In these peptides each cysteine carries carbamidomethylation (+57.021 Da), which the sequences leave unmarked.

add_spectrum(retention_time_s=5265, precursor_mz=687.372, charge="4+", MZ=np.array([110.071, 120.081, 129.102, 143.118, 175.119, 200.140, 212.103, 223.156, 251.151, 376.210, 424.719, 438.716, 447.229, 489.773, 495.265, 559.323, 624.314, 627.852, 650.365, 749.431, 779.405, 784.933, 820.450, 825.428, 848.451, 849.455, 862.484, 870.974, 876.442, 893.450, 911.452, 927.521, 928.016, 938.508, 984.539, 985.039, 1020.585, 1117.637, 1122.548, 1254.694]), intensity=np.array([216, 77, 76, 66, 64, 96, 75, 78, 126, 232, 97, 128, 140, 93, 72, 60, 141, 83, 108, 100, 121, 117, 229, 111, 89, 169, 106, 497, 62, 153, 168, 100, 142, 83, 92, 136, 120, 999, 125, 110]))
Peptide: HLKEDGVNITANSLHPGTIVTNLFR
Confidence: confident, 99%
Close rivals: -
Elemental formula: C121H196N36O37 | Monoisotopic mass: 2745.4562 Da | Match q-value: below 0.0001 | Neutral mass: 2745.459 Da | Order not shown by the fragments: H1-L2, K3-V7, N12-L14, G17-I19, T21-F24
Peaks accounted for: y10 (1117.637), y16++ (870.974), y15++ (820.450), immonium H (110.071), b8 (893.450), y17++ isotope (928.016), b8++ (447.229), y18++ isotope (985.039), b8-NH3++ (438.716), b2 (251.151), b7 (779.405), y9 (1020.585), y14++ (784.933), y11 (1254.694), y5 (650.365), y6 (749.431), y17++ (927.521), y18++ (984.539), y11++ (627.852), a2 (223.156), immonium F (120.081), y1 (175.119), y10++ (559.323)

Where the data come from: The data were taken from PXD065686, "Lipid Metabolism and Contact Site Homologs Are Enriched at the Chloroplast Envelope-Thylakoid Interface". Sample: Lathyrus oleraceus. Recorded for this sample: material: chloroplast membrane fraction; extract: sucrose gradient membrane fraction, in-gel tryptic digest. Digested with trypsin. MS used: Orbitrap Eclipse.